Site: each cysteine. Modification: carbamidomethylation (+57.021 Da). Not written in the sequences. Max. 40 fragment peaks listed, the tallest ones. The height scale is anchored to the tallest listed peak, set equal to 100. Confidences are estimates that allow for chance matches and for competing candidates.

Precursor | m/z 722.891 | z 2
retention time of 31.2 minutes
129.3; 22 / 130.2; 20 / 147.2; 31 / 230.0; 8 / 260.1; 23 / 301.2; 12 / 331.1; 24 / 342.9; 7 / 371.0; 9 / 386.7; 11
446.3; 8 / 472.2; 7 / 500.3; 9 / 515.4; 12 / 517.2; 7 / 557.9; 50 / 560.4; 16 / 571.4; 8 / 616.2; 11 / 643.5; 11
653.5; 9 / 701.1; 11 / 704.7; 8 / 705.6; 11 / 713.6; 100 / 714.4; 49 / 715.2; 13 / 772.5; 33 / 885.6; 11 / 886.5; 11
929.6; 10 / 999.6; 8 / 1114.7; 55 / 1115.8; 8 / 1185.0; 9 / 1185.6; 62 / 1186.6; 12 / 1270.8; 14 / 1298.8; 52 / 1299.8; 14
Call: RATSVQEINDAIK
Probability: 99%
Alternative assignments: nothing close
Modifications: none
Matched intensity: 74%
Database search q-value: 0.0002
Neutral mass: 1443.767 Da
Residues the ladder does not order: R1-V5
Peaks accounted for: a1 or y1-H2O at 129.3, y1 at 147.2, y2 at 260.1, a3 at 301.2, y3 at 331.1, b7++ at 386.7, y4 at 446.3, b9++ at 500.3, b5 at 515.4, b10++ at 557.9, y5 at 560.4, b6 at 643.5, parent-H2O++ at 713.6, b7 at 772.5, b8 at 885.6, b9 at 999.6, b10 at 1114.7, b10 M+1 at 1115.8, b11 at 1185.6, b11 M+1 at 1186.6, y12-H2O or a12 at 1270.8, b12 at 1298.8, b12 M+1 at 1299.8

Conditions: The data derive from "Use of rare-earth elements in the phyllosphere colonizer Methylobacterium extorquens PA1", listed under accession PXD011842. The analysed material came from Methylorubrum extorquens PA1. Experimental condition: strain: PA1; material: bacterial cells. The protease here was trypsin. Acquisition: HCD on Orbitrap Fusion. MS2 resolution: low (0.5 m/z tolerance).